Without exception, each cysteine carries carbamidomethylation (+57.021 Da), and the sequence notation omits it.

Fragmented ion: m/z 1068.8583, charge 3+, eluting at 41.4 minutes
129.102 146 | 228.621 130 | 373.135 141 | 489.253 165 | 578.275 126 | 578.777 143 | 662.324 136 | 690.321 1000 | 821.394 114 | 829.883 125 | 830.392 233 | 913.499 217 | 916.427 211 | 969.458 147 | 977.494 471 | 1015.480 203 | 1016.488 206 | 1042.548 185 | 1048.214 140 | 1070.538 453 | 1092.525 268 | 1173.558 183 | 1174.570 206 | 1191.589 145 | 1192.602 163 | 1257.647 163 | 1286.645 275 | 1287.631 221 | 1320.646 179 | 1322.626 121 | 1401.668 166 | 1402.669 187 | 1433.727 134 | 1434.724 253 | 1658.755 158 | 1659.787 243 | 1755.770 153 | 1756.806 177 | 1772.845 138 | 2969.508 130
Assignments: no ion series assigned
First choice: unknown
Precursor neutral mass: 3203.553 Da

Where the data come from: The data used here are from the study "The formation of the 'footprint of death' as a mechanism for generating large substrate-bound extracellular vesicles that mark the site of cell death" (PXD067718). Biological source: Homo sapiens. Experimental condition: strain: A431; treatment: BH3-mimetic cocktail (ABT-737 plus S63845); dose: 2.5 µM ABT-737, 0.5 µM S63845. Digestion enzyme: trypsin. Peptides were fragmented with HCD and the spectra were recorded on Orbitrap Eclipse.